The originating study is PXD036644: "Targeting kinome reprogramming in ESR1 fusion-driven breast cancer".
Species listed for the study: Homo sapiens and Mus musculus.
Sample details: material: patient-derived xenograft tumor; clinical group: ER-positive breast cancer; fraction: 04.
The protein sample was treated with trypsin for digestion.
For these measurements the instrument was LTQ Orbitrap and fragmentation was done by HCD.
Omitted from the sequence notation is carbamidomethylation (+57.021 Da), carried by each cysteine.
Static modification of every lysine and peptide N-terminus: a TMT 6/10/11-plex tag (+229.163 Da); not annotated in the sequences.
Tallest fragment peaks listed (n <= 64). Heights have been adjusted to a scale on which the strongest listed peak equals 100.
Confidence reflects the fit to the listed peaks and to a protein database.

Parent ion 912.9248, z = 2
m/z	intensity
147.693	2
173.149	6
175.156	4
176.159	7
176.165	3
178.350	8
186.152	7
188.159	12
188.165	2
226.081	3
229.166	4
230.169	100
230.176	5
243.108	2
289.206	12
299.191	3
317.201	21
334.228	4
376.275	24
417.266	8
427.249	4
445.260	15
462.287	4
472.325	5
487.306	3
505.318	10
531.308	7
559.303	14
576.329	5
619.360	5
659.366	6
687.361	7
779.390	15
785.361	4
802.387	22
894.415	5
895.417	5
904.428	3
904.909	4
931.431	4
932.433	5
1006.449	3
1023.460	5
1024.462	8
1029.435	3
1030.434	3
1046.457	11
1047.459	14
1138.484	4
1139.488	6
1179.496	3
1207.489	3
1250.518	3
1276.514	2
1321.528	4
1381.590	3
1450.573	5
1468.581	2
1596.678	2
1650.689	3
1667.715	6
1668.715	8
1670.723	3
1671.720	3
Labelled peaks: 376.28 is y1, 505.32 is y2, 619.36 is y3, 779.39 is y4, 894.42 is y5, 1023.46 is y6, 1138.48 is y7, 317.20 is b1, 445.26 is b2, 559.30 is b3, 687.36 is b4, 802.39 is b5, 931.43 is b6, 1046.46 is b7, 487.31 is y2-H2O, 427.25 is b2-H2O, 785.36 is b5-NH3, 1029.44 is b7-NH3, 289.21 is a1, 417.27 is a2, 531.31 is a3, 659.37 is a4, 243.11 is internal-QN, 230.17 is tag ion, 895.42 is y5 iso1, 932.43 is b6 iso1, 1030.43 is b7-NH3 iso1, 1047.46 is b7 iso1
ID: SQNQDEDCNEK (confidence 0.99)
Modified residues: only the fixed ones | Molecular formula: C66[13C]8H119N19[15N]2O30S | Monoisotopic mass: 1823.8362 Da | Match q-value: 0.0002 | Protein: eIF-2-alpha kinase GCN2 (EIF2AK4, Q9P2K8) | Protein positions: 770-780 | Order not fixed by the main ion series: none